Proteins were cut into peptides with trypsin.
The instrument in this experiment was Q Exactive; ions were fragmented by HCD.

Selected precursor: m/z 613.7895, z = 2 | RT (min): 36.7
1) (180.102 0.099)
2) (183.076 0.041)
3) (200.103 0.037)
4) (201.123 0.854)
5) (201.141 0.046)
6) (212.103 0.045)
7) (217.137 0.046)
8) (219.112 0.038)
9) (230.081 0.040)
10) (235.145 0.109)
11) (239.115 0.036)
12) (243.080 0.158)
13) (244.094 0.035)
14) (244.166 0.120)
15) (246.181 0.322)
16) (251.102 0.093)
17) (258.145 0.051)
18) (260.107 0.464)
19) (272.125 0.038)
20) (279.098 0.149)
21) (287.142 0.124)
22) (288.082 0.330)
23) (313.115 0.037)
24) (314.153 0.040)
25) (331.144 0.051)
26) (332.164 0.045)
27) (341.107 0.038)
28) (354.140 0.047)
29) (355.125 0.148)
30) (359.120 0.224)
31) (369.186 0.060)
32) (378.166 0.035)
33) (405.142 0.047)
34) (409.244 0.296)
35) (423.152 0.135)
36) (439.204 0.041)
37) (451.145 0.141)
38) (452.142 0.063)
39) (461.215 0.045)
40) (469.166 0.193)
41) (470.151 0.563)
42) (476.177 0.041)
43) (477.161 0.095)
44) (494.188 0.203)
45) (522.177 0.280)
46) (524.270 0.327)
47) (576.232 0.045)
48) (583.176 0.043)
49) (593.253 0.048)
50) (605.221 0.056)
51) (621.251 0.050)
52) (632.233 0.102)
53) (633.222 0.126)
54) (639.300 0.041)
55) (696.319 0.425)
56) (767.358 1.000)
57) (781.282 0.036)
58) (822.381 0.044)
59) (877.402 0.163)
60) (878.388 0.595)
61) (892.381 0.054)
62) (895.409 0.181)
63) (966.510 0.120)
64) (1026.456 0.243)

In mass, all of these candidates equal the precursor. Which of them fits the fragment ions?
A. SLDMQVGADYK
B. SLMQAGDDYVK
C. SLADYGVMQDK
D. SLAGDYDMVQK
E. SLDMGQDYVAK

Pick B, SLMQAGDDYVK. b and y ions matched: 2 for A, 10 for B, 2 for C, 2 for D and 2 for E.

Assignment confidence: 99%
Annotation:
mz,ion
246.181,y2
409.244,y3
524.270,y4
639.300,y5
696.319,y6
767.358,y7
895.409,y8
1026.456,y9
201.123,b2
332.164,b3
877.402,y8-H2O
878.388,y8-NH3
439.204,y8-H2O++
314.153,b3-H2O
200.103,int. QA
244.094,int. AGD
251.102,int. DY-CO
260.107,int. MQ
279.098,int. DY
288.082,int. GDD
331.144,int. MQA
359.120,int. AGDD
378.166,int. DYV
451.145,int. GDDY